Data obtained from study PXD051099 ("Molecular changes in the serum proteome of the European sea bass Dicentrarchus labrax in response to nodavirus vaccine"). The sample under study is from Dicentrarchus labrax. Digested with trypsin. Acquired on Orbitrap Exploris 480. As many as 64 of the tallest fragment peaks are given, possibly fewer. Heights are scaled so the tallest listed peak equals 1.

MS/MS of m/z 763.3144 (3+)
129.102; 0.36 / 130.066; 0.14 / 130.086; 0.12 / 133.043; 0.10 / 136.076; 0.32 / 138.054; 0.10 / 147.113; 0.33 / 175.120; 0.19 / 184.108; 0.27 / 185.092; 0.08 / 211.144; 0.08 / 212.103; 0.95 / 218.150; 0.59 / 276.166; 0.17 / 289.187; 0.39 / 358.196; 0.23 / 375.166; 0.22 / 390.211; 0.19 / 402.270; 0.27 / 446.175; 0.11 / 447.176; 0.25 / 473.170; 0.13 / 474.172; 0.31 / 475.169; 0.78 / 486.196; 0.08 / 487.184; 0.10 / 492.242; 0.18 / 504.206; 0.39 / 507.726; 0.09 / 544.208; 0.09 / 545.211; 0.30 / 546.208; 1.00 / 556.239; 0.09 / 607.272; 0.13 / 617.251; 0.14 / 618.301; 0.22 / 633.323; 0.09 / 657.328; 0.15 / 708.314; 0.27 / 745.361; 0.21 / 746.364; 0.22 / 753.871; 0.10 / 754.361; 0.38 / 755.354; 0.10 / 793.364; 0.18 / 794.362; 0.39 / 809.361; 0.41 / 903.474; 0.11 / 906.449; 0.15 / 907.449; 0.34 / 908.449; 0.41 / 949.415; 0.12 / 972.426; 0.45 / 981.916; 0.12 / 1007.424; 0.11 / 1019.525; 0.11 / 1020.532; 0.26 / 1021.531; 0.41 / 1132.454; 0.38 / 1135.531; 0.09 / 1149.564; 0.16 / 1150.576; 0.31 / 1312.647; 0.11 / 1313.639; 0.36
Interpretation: NPDNERM(ox)PWC(cam)YTTDSETR 99%
Modifications: oxidation on M7 and carbamidomethylation on C10
Molecular formula: C93H138N28O36S2
Error: -2.5 ppm
Explained intensity: 24%
Organism: Dicentrarchus labrax
Precursor neutral mass: 2286.921 Da
Marked peaks: immonium C(cam) = 133.043; immonium Y = 136.076; y1 = 175.120; a2 = 184.108; b2 = 212.103; y2 = 276.166; y4 = 492.242; y5 = 607.272; y6 = 708.314; y7 = 809.361; y8 = 972.426; y9 = 1132.454